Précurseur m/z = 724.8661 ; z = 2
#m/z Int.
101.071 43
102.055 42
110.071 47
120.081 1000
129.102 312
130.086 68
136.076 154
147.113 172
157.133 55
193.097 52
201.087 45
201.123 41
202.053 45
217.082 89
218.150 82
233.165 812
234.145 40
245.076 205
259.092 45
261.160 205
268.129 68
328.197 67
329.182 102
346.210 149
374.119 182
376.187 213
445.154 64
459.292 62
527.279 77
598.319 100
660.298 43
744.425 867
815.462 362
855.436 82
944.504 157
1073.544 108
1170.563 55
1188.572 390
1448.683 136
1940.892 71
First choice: FLDEEAPSTIQAK
Estimated confidence: 99%
PTMs: none
Share of listed intensity explained: 89%
Bonds covered: 9 of 12
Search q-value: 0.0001
Protein: Dolichyl-diphosphooligosaccharide--protein glycosyltransferase subunit 2 isoform X1 (rpn2, A0AC58GPH3)
Protein's organism: Danio rerio
Measured neutral mass: 1447.718 Da
Residues whose order the peaks leave open: F1-L2, P7-T9
Annotated peaks:
| m/z | ion |
|---|---|
| 147.113 | y1 |
| 218.150 | y2 |
| 346.210 | y3 |
| 459.292 | y4 |
| 744.425 | y7 |
| 815.462 | y8 |
| 944.504 | y9 |
| 1073.544 | y10 |
| 1188.572 | y11 |
| 261.160 | b2 |
| 376.187 | b3 |
| 129.102 | y1-H2O |
| 130.086 | y1-NH3 |
| 201.123 | y2-NH3 |
| 328.197 | y3-H2O |
| 329.182 | y3-NH3 |
| 1170.563 | y11-H2O |
| 233.165 | a2 |
| 201.087 | int. EA |
| 217.082 | int. DE-CO |
| 245.076 | int. DE |
| 259.092 | int. EE |
| 374.119 | int. DEE |
| 445.154 | int. DEEA |
| 527.279 | int. PSTIQ |
| 598.319 | int. PSTIQA |
| 101.071 | imm(Q) |
| 102.055 | imm(E) |
| 120.081 | imm(F) |

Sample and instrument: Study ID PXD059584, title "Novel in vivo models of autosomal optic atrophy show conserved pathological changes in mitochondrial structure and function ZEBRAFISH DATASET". Derived from Danio rerio. Conditions of this sample: material: larval heads. The digesting enzyme was trypsin. Spectrometer: Q Exactive. The peak lists were processed by MaxQuant, which moves fragments of known charge to their 1+ m/z.